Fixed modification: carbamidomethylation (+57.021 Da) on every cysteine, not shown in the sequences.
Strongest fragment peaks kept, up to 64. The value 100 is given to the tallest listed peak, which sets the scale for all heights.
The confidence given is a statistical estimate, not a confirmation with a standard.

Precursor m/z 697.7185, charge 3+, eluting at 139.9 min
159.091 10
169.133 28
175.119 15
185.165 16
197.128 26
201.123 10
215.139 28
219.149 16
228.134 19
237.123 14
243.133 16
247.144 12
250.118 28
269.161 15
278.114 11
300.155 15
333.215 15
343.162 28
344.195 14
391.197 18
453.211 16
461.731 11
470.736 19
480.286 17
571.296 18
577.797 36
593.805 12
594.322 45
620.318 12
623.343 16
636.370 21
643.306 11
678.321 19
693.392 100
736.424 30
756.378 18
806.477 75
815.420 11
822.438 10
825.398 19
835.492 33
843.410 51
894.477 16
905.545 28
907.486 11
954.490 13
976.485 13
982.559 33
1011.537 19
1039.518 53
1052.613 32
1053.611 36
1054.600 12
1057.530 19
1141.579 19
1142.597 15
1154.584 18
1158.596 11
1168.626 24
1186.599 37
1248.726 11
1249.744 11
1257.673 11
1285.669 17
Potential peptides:
* GRWENLSPVFVIGGVFSVK, near certain
Mods: none | Formula: C99H151N25O25 | Mass error: +1.1 ppm | Matched intensity: 41% | Bonds covered: 10 of 18 | Precursor neutral mass: 2090.134 Da
Peaks accounted for: 333.215 (y(3)+) | 480.286 (y(4)+) | 636.370 (y(6)+) | 693.392 (y(7)+) | 806.477 (y(8)+) | 905.545 (y(9)+) | 1052.613 (y(10)+) | 1248.726 (y(12)+) | 756.378 (b(6)+) | 843.410 (b(7)+) | 470.736 (b(8)++) | 1186.599 (b(10)+) | 593.805 (b(10)++) | 1285.669 (b(11)+) | 825.398 (b(7)-H2O+) | 461.731 (b(8)-H2O++) | 815.420 (a(7)+) | 1257.673 (a(11)+) | 344.195 (int(PVF)) | 391.197 (int(GVFS)) | 159.091 (imm. W) | 1053.611 (y(10)+ M+1)
Probable co-eluting peptide: LNDAFVISELFK/2 at m/z 698.38, with 228.134 (b(2)+) | 343.162 (b(3)+) | 623.343 (y(5)+) | 736.424 (y(6)+) | 835.492 (y(7)+) | 982.559 (y(8)+) | 1168.626 (y(10)+)

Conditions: The material is from Aquifex aeolicus. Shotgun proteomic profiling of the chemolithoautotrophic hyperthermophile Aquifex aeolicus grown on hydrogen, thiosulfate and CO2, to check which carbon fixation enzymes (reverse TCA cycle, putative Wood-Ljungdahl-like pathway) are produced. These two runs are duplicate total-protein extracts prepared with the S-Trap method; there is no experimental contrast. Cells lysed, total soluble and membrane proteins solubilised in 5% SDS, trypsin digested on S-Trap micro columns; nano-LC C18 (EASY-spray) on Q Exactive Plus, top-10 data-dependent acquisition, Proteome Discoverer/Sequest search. The sample: strain: VF5; material: cells; medium: SME mineral medium with thiosulfate under H2/CO2; time: late exponential phase; extract: total protein extract (5% SDS), S-Trap digestion. Digested with trypsin. Fragmentation type: HCD.